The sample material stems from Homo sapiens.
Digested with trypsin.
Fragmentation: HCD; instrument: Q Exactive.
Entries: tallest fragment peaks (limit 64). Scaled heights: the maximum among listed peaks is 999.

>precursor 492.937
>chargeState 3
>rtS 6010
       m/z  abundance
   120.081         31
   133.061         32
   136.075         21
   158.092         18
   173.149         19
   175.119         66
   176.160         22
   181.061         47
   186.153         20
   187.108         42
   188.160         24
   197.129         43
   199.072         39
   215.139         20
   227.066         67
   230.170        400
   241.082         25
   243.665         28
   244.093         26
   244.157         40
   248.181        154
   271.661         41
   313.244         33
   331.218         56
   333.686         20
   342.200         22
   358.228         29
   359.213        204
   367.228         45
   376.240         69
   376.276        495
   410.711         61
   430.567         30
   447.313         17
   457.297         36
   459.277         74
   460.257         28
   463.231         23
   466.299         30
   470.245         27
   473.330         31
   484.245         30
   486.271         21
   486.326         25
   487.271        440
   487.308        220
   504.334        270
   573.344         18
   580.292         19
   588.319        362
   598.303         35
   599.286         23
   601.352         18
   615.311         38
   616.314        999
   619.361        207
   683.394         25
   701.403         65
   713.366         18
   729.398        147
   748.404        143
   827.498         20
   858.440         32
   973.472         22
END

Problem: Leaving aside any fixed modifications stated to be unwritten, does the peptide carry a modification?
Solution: Yes. Mods: a TMT 6/10/11-plex tag on the N-terminus and a TMT 6/10/11-plex tag on K8.

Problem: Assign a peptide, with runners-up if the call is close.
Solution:
1. (tmt)-EQEIEDQK(tmt) [99%]

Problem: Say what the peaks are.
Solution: y(1)+ (376.276), y(2)+ (504.334), y(3)+ (619.361), y(4)+ (748.404), b(1)+ (359.213), b(2)+ (487.271), b(3)+ (616.314), b(4)+ (729.398), b(5)+ (858.440), b(6)+ (973.472), y(2)-H2O+ (486.326), y(2)-NH3+ (487.308), y(2)-NH3++ (244.157), y(3)-H2O+ (601.352), b(2)-NH3+ (470.245), b(3)-H2O+ (598.303), b(3)-NH3+ (599.286), a(1)+ (331.218), a(2)+ (459.277), a(3)+ (588.319), a(4)+ (701.403), internal DQ (244.093), cleaved tag (230.170)

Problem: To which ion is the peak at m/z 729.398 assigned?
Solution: m/z 729.398 is assigned as b(4)+, that is, the first 4 residues (EQEI), charge 1+.

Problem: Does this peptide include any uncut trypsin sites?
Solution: Zero missed sites.

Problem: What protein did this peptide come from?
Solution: Serine palmitoyltransferase 1 (SPTLC1, O15269), residues 223 to 230.